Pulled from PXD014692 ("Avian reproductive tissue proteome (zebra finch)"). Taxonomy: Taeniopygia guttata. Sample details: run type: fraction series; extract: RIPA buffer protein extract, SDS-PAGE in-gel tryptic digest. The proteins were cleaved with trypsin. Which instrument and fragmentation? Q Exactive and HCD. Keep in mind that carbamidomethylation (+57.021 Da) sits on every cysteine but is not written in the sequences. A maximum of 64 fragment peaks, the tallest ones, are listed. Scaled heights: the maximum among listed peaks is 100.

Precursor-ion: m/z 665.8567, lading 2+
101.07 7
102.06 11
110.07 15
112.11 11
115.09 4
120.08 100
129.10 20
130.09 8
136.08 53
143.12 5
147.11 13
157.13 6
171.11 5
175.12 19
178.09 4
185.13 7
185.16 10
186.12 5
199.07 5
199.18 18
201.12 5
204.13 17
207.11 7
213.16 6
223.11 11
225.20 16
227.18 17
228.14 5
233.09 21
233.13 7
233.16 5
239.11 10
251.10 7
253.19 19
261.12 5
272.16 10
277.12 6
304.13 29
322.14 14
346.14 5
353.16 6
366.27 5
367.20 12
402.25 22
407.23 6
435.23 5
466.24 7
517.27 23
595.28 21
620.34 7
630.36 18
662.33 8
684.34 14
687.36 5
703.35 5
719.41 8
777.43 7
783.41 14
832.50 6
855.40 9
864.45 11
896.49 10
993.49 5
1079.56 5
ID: YSALLVGM(+15.99)IYGK
Match confidence: almost certain
Precursor mass error: -1.1 ppm | Matched intensity: 36% | Bond coverage: 8 of 11 | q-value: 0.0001 | Residues the ladder does not order: Y1-S2, G7-I9
Peak annotations:
101.07 7 [n/a]
102.06 11 [n/a]
110.07 15 [n/a]
112.11 11 [n/a]
115.09 4 [n/a]
120.08 100 [n/a]
129.10 20 [y1-18]
130.09 8 [y1-17]
136.08 53 [Imm-Y]
143.12 5 [n/a]
147.11 13 [y1]
157.13 6 [n/a]
171.11 5 [n/a]
175.12 19 [n/a]
178.09 4 [n/a]
185.13 7 [n/a]
185.16 10 [n/a]
186.12 5 [y2-18]
199.07 5 [n/a]
199.18 18 [n/a]
201.12 5 [n/a]
204.13 17 [y2]
207.11 7 [n/a]
213.16 6 [n/a]
223.11 11 [a2]
225.20 16 [n/a]
227.18 17 [n/a]
228.14 5 [n/a]
233.09 21 [b2-18]
233.13 7 [n/a]
233.16 5 [n/a]
239.11 10 [n/a]
251.10 7 [b2]
253.19 19 [n/a]
261.12 5 [n/a]
272.16 10 [int(SAL)]
277.12 6 [n/a]
304.13 29 [b3-18]
322.14 14 [b3]
346.14 5 [n/a]
353.16 6 [n/a]
366.27 5 [n/a]
367.20 12 [y3]
402.25 22 [n/a]
407.23 6 [a4]
435.23 5 [b4]
466.24 7 [n/a]
517.27 23 [n/a]
595.28 21 [n/a]
620.34 7 [y6-64]
630.36 18 [n/a]
662.33 8 [n/a]
684.34 14 [y6]
687.36 5 [n/a]
703.35 5 [n/a]
719.41 8 [y7-64]
777.43 7 [n/a]
783.41 14 [y7]
832.50 6 [n/a]
855.40 9 [n/a]
864.45 11 [n/a]
896.49 10 [y8]
993.49 5 [n/a]
1079.56 5 [n/a]